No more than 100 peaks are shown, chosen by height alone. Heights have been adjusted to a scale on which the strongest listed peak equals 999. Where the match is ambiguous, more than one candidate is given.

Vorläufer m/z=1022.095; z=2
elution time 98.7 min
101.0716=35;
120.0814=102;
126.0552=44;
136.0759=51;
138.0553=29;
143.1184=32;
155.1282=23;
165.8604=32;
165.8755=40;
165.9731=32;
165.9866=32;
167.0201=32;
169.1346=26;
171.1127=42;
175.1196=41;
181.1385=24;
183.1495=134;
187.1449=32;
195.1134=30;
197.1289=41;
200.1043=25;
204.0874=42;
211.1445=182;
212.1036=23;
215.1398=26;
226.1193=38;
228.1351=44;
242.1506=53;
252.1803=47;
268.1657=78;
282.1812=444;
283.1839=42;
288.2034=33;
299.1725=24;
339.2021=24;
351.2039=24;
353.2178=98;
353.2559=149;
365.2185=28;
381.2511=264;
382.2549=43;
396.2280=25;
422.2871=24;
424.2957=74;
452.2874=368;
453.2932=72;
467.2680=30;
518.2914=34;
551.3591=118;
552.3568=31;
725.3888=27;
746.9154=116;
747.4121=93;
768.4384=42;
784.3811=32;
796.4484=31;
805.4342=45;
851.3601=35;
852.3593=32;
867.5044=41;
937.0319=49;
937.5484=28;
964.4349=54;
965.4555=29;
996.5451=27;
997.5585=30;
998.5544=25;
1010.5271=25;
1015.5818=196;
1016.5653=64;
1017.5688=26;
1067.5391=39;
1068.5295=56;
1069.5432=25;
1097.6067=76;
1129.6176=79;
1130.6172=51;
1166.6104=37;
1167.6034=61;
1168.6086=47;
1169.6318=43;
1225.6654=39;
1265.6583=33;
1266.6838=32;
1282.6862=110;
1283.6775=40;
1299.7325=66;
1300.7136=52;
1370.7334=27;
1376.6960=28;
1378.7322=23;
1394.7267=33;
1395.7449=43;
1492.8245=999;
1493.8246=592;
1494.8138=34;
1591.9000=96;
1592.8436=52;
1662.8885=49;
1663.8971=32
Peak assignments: 101.0716: imm(Q) | 120.0814: imm(F) | 143.1184: a2 | 169.1346: internal VP-CO | 171.1127: b2 | 181.1385: y1 | 183.1495: internal PL-CO | 197.1289: internal VP | 200.1043: internal QA | 211.1445: internal PL | 242.1506: internal LQ | 268.1657: b3 | 282.1812: internal PLA | 283.1839: internal PLA isotope | 299.1725: internal LGQ | 353.2559: a4 | 381.2511: b4 | 382.2549: b4 isotope | 422.2871: y3 | 424.2957: a5 | 452.2874: b5 | 453.2932: b5 isotope | 551.3591: b6 | 746.9154: y13++ | 747.4121: y13++ isotope | 768.4384: y6 | 796.4484: y14++ | 867.5044: y7 | 937.0319: y17++ | 996.5451: y8 | 1097.6067: y9 | 1225.6654: y10 | 1265.6583: y11-NH3 | 1282.6862: y11 | 1378.7322: y12-NH3 | 1492.8245: y13 | 1493.8246: y13 isotope | 1591.9000: y14
Best hit: AVPLAVPLGQTEVFQALQR(+6.02)
Match probability: 99%
Also possible: -
PTMs: a heavy SILAC label on R19; Elemental formula: C87[13C]6H153N25O26; Intensity explained: 65%; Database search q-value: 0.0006; Protein: THO complex subunit 6 (THOC6, Q86W42); Species: Homo sapiens; Residues whose order the peaks leave open: A1-V2, P7-L8, F14-A16, L17-Q18

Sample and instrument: Sample from Homo sapiens. Proteins were cut into peptides with trypsin. Run on Q Exactive, fragmented with HCD.